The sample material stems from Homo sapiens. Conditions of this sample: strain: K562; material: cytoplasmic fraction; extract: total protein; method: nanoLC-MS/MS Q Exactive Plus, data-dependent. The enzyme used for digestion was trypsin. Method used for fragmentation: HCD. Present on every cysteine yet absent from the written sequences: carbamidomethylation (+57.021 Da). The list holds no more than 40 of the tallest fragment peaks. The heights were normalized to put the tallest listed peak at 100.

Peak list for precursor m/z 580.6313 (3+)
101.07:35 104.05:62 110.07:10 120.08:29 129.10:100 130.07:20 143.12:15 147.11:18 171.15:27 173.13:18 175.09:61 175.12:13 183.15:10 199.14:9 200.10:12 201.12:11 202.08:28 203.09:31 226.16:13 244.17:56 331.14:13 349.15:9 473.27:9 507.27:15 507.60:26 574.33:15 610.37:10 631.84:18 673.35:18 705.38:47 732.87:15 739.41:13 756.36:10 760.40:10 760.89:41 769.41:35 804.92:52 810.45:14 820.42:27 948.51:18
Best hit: MAQFDAKKFAETQPK
Match probability: 0.99
Other candidates: none in contention
Monoisotopic mass: 1738.8712 Da
Error: +0.5 ppm
Matched intensity: 72%
Protein match: Elongation factor 1-gamma (EEF1G, P26641)
Measured neutral mass: 1738.872 Da
Matched peaks: immonium Q at 101.07 | immonium M at 104.05 | immonium F at 120.08 | y1-H2O+ at 129.10 | y1+ at 147.11 | a2+ at 175.09 | AQ internal at 200.10 | b2+ at 203.09 | y2-H2O+ at 226.16 | y2+ at 244.17 | b3+ at 331.14 | y4+ at 473.27 | y10++ at 574.33 | y11++ at 631.84 | y6+ at 673.35 | y12++ at 705.38 | y13-H2O++ at 760.40 | y13-NH3++ at 760.89 | y13++ at 769.41 | y14++ at 804.92 | y7+ at 820.42 | y8+ at 948.51